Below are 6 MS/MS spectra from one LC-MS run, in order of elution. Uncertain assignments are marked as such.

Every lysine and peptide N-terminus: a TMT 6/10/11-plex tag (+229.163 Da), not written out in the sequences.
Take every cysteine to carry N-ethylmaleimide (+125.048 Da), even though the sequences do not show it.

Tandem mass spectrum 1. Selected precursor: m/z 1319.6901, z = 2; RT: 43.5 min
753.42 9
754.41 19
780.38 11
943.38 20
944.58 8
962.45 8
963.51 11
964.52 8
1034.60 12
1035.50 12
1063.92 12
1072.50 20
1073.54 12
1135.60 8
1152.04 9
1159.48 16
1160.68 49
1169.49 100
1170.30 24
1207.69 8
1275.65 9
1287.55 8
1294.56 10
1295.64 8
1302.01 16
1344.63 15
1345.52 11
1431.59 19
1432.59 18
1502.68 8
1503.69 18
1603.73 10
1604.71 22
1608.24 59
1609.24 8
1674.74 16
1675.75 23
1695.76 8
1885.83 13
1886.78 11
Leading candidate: APNGPSPIATASGQSEYGFAEK selected as M+1
P(correct): 75%
Alternatives: APN[Deamidated]GPSPIATASGQSEYGFAEK [20%]
Deamidation and a 13C precursor both add about 1 Da.
Peak labels, taking the likeliest candidate:
780.38: y5
943.38: y6 +Y
1072.50: y7 +E
1159.48: y8 +S
1287.55: y9 +Q
1344.63: y10 +G
1431.59: y11 +S
1502.68: y12 +A
1603.73: y13 +T
1674.74: y14 +A
1169.49: y21(2+)
753.42: b6
963.51: b8 +PI
1034.60: b9 +A
1135.60: b10 +T
1275.65: b12-18
964.52: b8 13C
1073.54: y7 13C
1345.52: y10 13C
1432.59: y11 13C

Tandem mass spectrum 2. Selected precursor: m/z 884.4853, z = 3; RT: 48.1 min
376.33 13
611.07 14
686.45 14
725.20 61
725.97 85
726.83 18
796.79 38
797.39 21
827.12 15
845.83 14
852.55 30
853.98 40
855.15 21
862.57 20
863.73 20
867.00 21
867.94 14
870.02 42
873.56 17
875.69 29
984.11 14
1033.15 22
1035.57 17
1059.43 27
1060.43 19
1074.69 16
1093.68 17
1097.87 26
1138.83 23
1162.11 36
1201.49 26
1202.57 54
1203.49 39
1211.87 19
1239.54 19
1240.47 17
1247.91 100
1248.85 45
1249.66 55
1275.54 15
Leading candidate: VEEVEEDSEVLATEKEK selected as M+1
P(correct): 85%
Peak labels:
376.33: y1 +K
862.57: y3 +KE
796.79: y10(2+)
853.98: y11(2+) +D
686.45: b4
1059.43: b7 +EED
1275.54: b9 +SE
1074.69: y5-18
797.39: b5-18
1060.43: b7 13C

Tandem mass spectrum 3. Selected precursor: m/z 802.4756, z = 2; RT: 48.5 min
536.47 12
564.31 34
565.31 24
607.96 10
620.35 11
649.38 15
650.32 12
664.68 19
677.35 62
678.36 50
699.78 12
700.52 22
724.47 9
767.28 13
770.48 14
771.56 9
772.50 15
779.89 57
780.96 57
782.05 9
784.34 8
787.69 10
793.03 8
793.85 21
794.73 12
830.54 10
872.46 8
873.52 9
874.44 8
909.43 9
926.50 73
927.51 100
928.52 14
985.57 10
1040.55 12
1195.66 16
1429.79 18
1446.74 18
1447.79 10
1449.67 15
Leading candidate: unassigned

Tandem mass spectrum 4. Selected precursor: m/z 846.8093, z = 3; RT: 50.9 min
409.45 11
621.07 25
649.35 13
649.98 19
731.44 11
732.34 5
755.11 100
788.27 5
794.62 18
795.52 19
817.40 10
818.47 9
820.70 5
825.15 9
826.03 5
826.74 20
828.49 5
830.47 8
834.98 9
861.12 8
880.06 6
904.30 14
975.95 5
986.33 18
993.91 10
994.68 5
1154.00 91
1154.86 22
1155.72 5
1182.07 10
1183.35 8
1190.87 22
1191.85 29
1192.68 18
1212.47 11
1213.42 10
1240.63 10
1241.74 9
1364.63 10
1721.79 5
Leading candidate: SGKPPISDMFSDLKDGR selected as M+1
P(correct): 80%
Peak labels:
817.40: y5
409.45: y5(2+)
649.35: y9(2+)
904.30: y14(2+)
731.44: b3 +SGK
828.49: b4 +P
1240.63: b8
621.07: b8(2+)
861.12: b12(2+)
1154.00: b15(2+) +LKD
1182.07: b16(2+) +G
794.62: b11-18(2+)
732.34: b3 13C
1241.74: b8 13C

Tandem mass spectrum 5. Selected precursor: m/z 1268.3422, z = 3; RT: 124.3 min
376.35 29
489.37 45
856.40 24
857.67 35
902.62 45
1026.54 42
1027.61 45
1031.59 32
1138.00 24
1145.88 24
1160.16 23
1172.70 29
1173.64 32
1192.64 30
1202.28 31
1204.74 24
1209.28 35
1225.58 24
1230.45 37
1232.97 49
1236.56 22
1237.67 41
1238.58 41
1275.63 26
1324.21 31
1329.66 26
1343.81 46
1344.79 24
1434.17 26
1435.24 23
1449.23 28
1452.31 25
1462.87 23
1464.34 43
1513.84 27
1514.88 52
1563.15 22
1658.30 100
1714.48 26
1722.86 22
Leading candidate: LAGGNDVGIFVAGIQEGTSAEQEGLQEGDQILK selected as M+1
P(correct): 35%
Alternatives: LAGGNDVGIFVAGIQ[Deamidated]EGTSAEQEGLQEGDQILK [25%]; LAGGNDVGIFVAGIQEGTSAEQ[Deamidated]EGLQEGDQILK [20%]
Peak labels, taking the likeliest candidate:
376.35: y1 +K
489.37: y2 +L
902.62: y6
1031.59: y7 +E
1329.66: y10 +GLQ
1230.45: y21(2+)
856.40: b7
1026.54: b9 +GI
1173.64: b10 +F
1343.81: b12 +VA
1513.84: b14 +GI
1172.70: b22(2+)
1192.64: y20-18(2+)
1344.79: b12 13C

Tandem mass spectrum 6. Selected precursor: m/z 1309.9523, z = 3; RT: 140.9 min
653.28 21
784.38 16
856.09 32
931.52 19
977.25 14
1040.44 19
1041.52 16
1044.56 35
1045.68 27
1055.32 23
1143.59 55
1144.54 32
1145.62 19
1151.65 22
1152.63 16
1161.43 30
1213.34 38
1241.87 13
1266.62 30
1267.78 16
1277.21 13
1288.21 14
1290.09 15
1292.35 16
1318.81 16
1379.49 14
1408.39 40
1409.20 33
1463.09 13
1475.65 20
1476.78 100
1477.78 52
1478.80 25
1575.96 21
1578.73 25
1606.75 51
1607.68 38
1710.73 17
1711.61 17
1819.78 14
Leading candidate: TSSEMSWIDLNIPDTPEAPPCYMDIIPEDHR selected as M+1
P(correct): 85%
Peak labels:
653.28: y5
1710.73: y13
856.09: y13(2+)
1055.32: y17(2+)
1161.43: y19(2+) +PD
1151.65: b8
1266.62: b9 +D
1606.75: b12 +LNI
1475.65: b11-18
1476.78: b11-17
1578.73: a12
1379.49: b10 or y23-18(2+)
1152.63: b8 13C
1267.78: b9 13C
1477.78: b11-17 13C
1607.68: b12 13C
1711.61: y13 13C

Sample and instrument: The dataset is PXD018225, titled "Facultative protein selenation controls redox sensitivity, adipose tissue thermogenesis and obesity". The origin of the sample is Mus musculus. The study developed a mass spectrometric method to detect selenium incorporated into proteins in place of sulfur, focusing on thermogenic adipose tissue in mice. It examined facultative selenocysteine incorporation at cysteine sites such as UCP1 C253 and the effect of dietary selenium supplementation. Enzymatic digestion was performed using trypsin. Acquisition details: instrument LTQ Orbitrap Velos, fragmentation CID. Fragment tolerance: 0.5 m/z.